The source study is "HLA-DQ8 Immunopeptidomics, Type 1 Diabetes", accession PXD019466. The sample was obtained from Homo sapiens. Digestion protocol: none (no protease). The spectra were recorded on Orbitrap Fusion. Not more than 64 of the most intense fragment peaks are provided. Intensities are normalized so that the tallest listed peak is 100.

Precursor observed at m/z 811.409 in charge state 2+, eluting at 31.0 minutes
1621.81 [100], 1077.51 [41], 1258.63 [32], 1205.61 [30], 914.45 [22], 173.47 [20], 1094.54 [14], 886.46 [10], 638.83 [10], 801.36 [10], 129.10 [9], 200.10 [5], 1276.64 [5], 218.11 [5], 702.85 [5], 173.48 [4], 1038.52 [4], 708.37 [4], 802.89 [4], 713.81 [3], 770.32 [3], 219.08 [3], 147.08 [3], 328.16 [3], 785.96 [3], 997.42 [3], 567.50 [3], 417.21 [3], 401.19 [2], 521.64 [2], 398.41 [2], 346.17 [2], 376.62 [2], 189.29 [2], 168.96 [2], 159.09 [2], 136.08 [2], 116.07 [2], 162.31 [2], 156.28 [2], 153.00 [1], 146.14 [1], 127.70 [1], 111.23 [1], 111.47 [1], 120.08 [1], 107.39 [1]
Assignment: WDRNTQIYKAQAQ (almost certain, 99%)
Modifications: none; Chemical formula: C71H108N22O22; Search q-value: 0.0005; From protein: HLA class I histocompatibility antigen, B alpha chain (HLA-B, P01889); Location: 84-96; Precursor neutral mass: 1620.803 Da; Residues whose order the peaks leave open: W1-Q6
Explained peaks: 136.08: imm Y, 147.08: y1, 159.09: imm W, 200.10: y2-H2O, 218.11: y2, 328.16: y3-H2O, 346.17: y3, 401.19: b6++, 417.21: y4, 638.83: b10++, 702.85: b11++, 708.37: y6, 801.36: b6, 802.89: parent-NH3++, 886.46: a7, 914.45: b7, 1077.51: b8, 1205.61: b9, 1258.63: b10-H2O, 1276.64: b10, 1621.81: parent